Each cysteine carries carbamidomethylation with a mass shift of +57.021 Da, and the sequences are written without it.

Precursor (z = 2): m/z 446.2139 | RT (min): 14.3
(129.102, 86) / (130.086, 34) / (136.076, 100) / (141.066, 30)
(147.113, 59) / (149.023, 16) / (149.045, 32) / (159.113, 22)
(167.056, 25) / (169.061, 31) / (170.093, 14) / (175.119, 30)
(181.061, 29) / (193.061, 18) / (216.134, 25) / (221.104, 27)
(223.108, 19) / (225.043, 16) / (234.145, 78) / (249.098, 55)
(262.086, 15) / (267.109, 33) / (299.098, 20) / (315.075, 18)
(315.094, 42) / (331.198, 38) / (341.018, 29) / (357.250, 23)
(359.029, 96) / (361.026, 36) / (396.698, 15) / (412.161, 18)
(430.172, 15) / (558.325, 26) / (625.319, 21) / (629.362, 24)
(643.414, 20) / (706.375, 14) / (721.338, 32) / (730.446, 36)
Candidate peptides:
  EHYLDSK [high]
Explained intensity: 40% | Taxon: Homo sapiens | Residues the ladder does not order: E1-H2, L4-D5
Fragment annotation:
| m/z | ion |
|---|---|
| 147.11 | y1 |
| 234.15 | y2 |
| 625.32 | y5 |
| 267.11 | b2 |
| 430.17 | b3 |
| 129.10 | y1-H2O |
| 130.09 | y1-NH3 |
| 216.13 | y2-H2O |
| 249.10 | b2-H2O |
| 412.16 | b3-H2O |
| 136.08 | immonium Y |

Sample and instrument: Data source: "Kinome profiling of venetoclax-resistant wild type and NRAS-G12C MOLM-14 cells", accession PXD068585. Organism of origin: Homo sapiens. Experimental condition: strain: MOLM-14; material: cells; genotype: NRAS G12C; extract: multiplexed kinase inhibitor bead enrichment. Proteins were subjected to digestion with trypsin. The spectra come from Q Exactive HF, and fragmentation was by HCD.